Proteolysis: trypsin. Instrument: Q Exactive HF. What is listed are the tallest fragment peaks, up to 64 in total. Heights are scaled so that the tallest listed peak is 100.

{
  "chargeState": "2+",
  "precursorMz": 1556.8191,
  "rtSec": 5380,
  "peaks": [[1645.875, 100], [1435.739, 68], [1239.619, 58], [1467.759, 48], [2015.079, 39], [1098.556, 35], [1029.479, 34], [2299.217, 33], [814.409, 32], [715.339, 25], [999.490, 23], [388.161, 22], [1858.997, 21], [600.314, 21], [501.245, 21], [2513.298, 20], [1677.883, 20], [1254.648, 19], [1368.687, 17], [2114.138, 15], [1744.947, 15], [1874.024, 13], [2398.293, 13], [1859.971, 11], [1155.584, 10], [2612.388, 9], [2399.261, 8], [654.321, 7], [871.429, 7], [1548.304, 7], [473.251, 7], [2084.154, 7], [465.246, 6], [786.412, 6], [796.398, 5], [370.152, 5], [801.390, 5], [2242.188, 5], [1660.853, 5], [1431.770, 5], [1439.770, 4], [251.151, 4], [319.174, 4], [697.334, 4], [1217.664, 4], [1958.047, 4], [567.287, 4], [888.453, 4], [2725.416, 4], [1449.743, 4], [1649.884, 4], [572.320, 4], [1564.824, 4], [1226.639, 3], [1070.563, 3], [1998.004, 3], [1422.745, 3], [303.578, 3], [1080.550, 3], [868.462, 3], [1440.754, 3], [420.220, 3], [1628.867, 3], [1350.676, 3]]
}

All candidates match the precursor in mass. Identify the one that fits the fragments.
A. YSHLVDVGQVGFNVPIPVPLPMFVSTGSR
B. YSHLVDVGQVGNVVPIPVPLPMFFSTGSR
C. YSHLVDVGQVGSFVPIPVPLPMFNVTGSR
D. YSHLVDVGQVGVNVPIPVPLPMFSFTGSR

Pick D, YSHLVDVGQVGVNVPIPVPLPMFSFTGSR.

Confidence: 0.99
Peak annotations: 251.151 HL internal | 319.174 y3 | 370.152 b3-H2O | 388.161 b3 | 420.220 y4 | 465.246 HLVD internal | 473.251 a4 | 501.245 b4 | 567.287 y5 | 572.320 a5 | 600.314 b5 | 654.321 y6 | 697.334 b6-H2O | 715.339 b6 | 786.412 a7 | 796.398 b7-H2O | 801.390 y7 | 814.409 b7 | 871.429 b8 | 999.490 b9 | 1029.479 y9 | 1070.563 a10 | 1080.550 b10-H2O | 1098.556 b10 | 1155.584 b11 | 1239.619 y11 | 1254.648 b12 | 1350.676 b13-H2O | 1368.687 b13 | 1431.770 y27++ | 1435.739 y13 | 1439.770 a14 | 1449.743 b14-H2O | 1467.759 b14 | 1548.304 p-NH3++ | 1564.824 b15 | 1645.875 y15 | 1677.883 b16 | 1744.947 y16 | 1858.997 y17 | 1874.024 b18 | 1958.047 y18 | 2015.079 y19 | 2084.154 b20 | 2114.138 y20 | 2242.188 y21 | 2299.217 y22 | 2398.293 y23 | 2612.388 y25